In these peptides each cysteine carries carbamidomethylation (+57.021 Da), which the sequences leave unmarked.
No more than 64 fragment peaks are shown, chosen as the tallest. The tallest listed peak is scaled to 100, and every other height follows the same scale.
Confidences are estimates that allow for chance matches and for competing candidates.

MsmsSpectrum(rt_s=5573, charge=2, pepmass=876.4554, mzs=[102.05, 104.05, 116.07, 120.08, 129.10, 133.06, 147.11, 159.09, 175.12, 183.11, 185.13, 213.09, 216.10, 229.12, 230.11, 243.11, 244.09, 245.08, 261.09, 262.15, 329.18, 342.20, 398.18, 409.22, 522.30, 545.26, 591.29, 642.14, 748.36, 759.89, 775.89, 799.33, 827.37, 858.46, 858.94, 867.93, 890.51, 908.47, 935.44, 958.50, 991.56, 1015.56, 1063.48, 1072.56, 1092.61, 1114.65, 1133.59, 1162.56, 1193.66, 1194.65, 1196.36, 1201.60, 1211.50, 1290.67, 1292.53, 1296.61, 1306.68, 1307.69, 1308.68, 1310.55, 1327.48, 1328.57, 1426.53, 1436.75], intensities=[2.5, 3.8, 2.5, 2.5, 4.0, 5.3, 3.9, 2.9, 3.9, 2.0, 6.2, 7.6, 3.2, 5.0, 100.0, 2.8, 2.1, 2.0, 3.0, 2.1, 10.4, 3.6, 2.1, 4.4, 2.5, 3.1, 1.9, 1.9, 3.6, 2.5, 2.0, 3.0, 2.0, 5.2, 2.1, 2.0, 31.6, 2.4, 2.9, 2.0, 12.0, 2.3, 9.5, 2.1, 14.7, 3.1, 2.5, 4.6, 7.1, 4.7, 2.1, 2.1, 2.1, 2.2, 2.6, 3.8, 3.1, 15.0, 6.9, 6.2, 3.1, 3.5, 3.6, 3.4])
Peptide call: LAMENTTTPTGLIFSR (firm, 99%)
Modified residues: none
Chemical formula: C76H126N20O25S
Measured neutral mass: 1750.896 Da
Order not fixed by the main ion series: L1-A2, P9-L12
Assignments: y1 = 175.12 | y2 = 262.15 | y3 = 409.22 | y4 = 522.30 | y8 = 890.51 | y9 = 991.56 | y10 = 1092.61 | y11 = 1193.66 | y12 = 1307.69 | y13 = 1436.75 | b2 = 185.13 | y12-NH3 = 1290.67 | y14-NH3(2+) = 775.89 | prec-NH3(2+) = 867.93 | immonium E = 102.05 | immonium M = 104.05 | immonium F = 120.08

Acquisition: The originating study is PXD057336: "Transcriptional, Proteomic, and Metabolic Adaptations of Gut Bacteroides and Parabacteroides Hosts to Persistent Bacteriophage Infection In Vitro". The enzyme used for digestion was trypsin. Peptides were fragmented with HCD and the spectra were recorded on Orbitrap Exploris 480.